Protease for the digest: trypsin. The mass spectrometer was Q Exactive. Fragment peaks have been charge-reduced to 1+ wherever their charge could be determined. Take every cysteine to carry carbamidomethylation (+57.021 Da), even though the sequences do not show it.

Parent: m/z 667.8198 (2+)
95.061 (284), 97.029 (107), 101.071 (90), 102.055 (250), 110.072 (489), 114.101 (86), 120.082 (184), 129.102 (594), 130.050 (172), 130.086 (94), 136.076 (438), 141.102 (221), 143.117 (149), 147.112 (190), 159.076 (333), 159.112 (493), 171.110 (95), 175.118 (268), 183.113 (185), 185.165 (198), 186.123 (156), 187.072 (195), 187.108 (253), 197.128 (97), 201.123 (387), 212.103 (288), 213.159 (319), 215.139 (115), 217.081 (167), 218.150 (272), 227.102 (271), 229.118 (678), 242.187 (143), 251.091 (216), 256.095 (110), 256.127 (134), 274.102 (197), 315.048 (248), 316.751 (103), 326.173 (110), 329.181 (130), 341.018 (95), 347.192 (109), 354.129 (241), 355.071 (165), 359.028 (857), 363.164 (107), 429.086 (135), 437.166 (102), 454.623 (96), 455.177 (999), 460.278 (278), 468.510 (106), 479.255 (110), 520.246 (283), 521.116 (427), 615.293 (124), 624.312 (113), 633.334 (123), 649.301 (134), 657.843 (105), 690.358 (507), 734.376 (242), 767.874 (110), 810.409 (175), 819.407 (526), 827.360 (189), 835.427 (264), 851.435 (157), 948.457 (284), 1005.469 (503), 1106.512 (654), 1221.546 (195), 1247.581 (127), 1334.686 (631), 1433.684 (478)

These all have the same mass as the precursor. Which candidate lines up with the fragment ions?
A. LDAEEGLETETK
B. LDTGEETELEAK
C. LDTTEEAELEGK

B. Matched b and y ions stand at 4 for A, 11 for B and 5 for C.

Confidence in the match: firm, 99%
Marked peaks: 102.055 is imm. E, 129.102 is y1-H2O, 130.086 is y1-NH3, 147.112 is y1, 201.123 is a2, 218.150 is y2, 229.118 is b2, 274.102 is internal-DTG, 329.181 is y3-H2O, 347.192 is y3, 460.278 is y4, 690.358 is y6, 819.407 is y7, 948.457 is y8, 1005.469 is y9, 1106.512 is y10, 1221.546 is y11